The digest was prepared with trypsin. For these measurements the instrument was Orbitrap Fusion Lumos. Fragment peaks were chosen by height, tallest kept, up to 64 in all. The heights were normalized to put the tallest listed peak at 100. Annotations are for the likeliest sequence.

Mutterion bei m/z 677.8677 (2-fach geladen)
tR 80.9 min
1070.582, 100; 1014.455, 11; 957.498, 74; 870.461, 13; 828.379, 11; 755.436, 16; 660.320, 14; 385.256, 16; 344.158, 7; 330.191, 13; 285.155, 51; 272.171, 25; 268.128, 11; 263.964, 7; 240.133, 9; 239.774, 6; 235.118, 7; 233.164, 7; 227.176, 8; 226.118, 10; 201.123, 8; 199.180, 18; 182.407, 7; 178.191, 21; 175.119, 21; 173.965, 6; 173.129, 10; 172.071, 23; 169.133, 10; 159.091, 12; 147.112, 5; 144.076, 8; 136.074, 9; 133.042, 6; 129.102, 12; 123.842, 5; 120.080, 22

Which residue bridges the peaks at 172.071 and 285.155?
The separation is 113.084, consistent with leucine or isoleucine (L/I) at residue mass 113.084.

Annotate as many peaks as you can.
y1+ +R at 175.119 | y2+ +P at 272.171 | y3+ +L at 385.256 | y6+ +QEL at 755.436 | y7+ +D at 870.461 | y8+ +S at 957.498 | y9+ +I at 1070.582 | b2+ +NG at 172.071 | b3+ +I at 285.155 | b3-NH3+ at 268.128 | a2+ at 144.076 | internal IS-CO at 173.129 | internal II-CO at 199.180 | internal IS at 201.123 | internal II at 227.176

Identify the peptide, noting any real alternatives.
NGIISDQELLPR
Certainty: 99%

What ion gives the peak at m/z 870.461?
The peak at m/z 870.461 is y7+: the last 7 residues (DQELLPR), charge 1+.